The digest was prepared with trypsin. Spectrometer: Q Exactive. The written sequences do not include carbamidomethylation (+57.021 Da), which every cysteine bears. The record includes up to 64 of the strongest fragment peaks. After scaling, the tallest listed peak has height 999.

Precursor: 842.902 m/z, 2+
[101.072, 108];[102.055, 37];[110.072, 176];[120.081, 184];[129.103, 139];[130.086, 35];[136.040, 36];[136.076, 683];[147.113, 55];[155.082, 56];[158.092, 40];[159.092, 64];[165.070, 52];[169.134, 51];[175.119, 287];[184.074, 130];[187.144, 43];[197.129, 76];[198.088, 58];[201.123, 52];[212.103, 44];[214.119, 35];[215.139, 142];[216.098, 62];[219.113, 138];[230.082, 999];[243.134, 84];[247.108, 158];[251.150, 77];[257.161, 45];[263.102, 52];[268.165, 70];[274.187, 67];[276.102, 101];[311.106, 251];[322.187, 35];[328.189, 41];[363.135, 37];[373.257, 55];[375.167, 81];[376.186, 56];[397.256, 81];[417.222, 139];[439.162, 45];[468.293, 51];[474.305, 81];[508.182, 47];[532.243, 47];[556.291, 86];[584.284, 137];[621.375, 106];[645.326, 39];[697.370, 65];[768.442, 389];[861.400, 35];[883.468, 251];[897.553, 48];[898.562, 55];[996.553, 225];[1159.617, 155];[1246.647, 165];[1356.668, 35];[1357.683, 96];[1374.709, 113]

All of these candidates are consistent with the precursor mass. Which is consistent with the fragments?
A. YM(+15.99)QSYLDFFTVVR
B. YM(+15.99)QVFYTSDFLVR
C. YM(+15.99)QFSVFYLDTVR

Best fit: A
The number of matched b and y ions is 13 for A, 6 for B and 6 for C.

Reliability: 0.99
Labelled peaks:
mz,ion
101.072,imm(Q)
120.081,imm(F)
136.076,imm(Y)
158.092,y1-NH3
175.119,y1
198.088,QS-H2O internal
201.123,TV internal
216.098,QS internal
247.108,b2-CH4SO
257.161,y2-NH3
263.102,DF internal
274.187,y2
276.102,M(+15.99)Q internal
311.106,b2
363.135,M(+15.99)QS internal
373.257,y3
375.167,b3-CH4SO
376.186,LDF internal
439.162,b3
474.305,y4
508.182,b4-H2O
621.375,y5
768.442,y6
883.468,y7
996.553,y8
1159.617,y9
1246.647,y10
1357.683,y11-NH3
1374.709,y11